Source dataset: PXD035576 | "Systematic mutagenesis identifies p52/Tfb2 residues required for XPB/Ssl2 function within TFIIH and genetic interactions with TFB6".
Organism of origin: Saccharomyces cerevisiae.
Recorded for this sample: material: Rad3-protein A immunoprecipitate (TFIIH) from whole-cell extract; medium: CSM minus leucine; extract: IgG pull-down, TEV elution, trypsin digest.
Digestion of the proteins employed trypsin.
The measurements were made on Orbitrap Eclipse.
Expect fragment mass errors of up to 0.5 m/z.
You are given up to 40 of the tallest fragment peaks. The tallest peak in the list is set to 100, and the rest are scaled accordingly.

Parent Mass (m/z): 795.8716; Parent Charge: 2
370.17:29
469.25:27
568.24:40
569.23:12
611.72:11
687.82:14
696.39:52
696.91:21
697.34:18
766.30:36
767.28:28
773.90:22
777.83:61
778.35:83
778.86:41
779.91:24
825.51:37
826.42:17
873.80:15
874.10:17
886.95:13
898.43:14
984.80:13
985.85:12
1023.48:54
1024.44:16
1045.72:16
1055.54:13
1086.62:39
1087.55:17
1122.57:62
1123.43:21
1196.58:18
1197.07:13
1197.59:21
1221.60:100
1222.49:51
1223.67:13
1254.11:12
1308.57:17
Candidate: EMFQTESGLVVSTY [0.90]
Mods: none
Monoisotopic mass: 1589.7283 Da
Intensity explained: 47%
Bonds covered: 6 of 13
Neutral mass: 1589.729 Da
Identified fragments: 370.17 = y3+, 469.25 = y4+, 568.24 = y5+, 569.23 = y5+ iso1, 766.30 = b6+, 825.51 = y8+, 826.42 = y8+ iso1, 1023.48 = b9+, 1024.44 = b9+ iso1, 1055.54 = y10+, 1122.57 = b10+, 1123.43 = b10+ iso1, 1221.60 = b11+, 1222.49 = b11+ iso1, 1308.57 = b12+